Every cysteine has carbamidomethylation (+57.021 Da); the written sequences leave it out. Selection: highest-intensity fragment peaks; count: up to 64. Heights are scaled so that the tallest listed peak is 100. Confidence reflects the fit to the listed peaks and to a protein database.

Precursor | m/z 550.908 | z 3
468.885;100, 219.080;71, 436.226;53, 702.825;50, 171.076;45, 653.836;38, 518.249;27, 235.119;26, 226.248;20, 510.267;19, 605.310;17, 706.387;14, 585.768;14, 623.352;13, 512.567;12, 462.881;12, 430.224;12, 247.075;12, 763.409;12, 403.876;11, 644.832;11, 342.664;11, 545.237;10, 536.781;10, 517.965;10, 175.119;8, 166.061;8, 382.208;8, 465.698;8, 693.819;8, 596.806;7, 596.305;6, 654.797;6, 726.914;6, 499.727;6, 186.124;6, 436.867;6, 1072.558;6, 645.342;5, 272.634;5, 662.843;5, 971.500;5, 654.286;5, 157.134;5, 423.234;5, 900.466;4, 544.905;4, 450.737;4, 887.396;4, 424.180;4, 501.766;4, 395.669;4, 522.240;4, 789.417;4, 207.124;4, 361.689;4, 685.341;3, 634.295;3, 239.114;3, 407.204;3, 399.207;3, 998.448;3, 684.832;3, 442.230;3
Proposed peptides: {"DMPHTAHGT[Phospho]LSTFR": 0.99}
Modified residues: phosphorylation on T9; Formula: C67H104N21O24PS; Measured neutral mass: 1649.702 Da; Order not shown by the fragments: P3-H4, T5-A6, T12-F13
Peak identities: 468.89: y12^3, 219.08: a2, 702.83: y12^2, 653.84: y12-98^2, 518.25: p-98^3, 235.12: int(PH), 510.27: y4, 605.31: y11-98^2, 706.39: y6-98, 585.77: y10^2, 623.35: y5, 512.57: y13^3, 247.08: b2, 763.41: y7-98, 545.24: p-17^3, 536.78: y10-98^2, 175.12: y1, 382.21: y7-98^2, 465.70: b9-98^2, 693.82: y12-18^2, 499.73: y8^2, 1072.56: y10-98, 971.50: y9-98, 423.23: y3, 900.47: y8-98, 544.91: p-18^3, 450.74: y8-98^2, 424.18: b8^2, 395.67: b7^2, 522.24: b10-98^2, 207.12: int(PH-28), 239.11: int(HT), 407.20: int(PHTA), 998.45: y8

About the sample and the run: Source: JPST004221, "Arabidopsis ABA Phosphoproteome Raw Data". Sample from Arabidopsis thaliana. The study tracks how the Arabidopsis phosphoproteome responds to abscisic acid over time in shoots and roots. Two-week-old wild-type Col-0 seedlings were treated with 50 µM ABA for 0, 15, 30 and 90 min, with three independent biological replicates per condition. Experimental condition: strain: Col-0; genotype: wild type; material: root; treatment: abscisic acid (ABA); dose: 50 µM; time: 0 min; extract: phosphopeptide enrichment (HAMMOC). Digested with trypsin. Which instrument and fragmentation? Q Exactive and HCD.